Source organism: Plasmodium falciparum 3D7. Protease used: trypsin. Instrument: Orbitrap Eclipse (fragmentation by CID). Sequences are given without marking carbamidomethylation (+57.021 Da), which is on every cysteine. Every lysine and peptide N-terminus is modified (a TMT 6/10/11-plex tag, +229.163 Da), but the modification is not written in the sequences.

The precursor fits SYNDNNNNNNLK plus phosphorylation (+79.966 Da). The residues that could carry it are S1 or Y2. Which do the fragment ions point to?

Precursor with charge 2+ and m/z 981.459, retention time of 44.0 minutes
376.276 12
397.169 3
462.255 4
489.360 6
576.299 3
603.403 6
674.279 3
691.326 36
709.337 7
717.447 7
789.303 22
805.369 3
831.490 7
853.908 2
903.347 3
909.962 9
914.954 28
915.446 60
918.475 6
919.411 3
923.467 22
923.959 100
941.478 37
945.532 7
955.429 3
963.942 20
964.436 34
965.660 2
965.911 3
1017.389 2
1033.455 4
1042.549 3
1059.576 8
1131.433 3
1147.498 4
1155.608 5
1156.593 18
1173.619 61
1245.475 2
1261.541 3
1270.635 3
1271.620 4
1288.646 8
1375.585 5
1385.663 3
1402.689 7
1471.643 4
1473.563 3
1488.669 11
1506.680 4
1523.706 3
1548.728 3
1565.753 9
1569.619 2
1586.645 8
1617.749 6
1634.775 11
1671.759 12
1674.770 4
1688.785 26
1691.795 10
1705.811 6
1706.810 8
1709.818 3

Supporting ion data: b1 at 397.169 and y11 at 1565.753. Fit: S1, not Y2. S[+79.9663]YNDNNNNNNLK, with S1 as the site.

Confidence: high, 99%
Ion assignments:
| m/z | ion |
|---|---|
| 376.28 | y1 +K |
| 489.36 | y2 +L |
| 603.40 | y3 +N |
| 717.45 | y4 +N |
| 831.49 | y5 +N |
| 945.53 | y6 +N |
| 1059.58 | y7 +N |
| 1173.62 | y8 +N |
| 1288.65 | y9 +D |
| 1402.69 | y10 +N |
| 1565.75 | y11 +Y |
| 397.17 | b1 +S[+79.9663] |
| 674.28 | b3 +YN |
| 789.30 | b4 +D |
| 903.35 | b5 +N |
| 1017.39 | b6 +N |
| 1131.43 | b7 +N |
| 1245.48 | b8 +N |
| 1473.56 | b10 +NN |
| 1586.65 | b11 +L |
| 1042.55 | y7-17 |
| 1156.59 | y8-17 |
| 1270.64 | y9-18 |
| 1271.62 | y9-17 |
| 1385.66 | y10-17 |
| 1548.73 | y11-17 |
| 462.26 | b2-98 |
| 576.30 | b3-98 |
| 691.33 | b4-98 |
| 805.37 | b5-98 |
| 919.41 | b6-98 |
| 1033.46 | b7-98 |
| 1147.50 | b8-98 |
| 1261.54 | b9-98 |
| 1375.59 | b10-98 |
| 1488.67 | b11-98 |
| 1569.62 | b11-17 |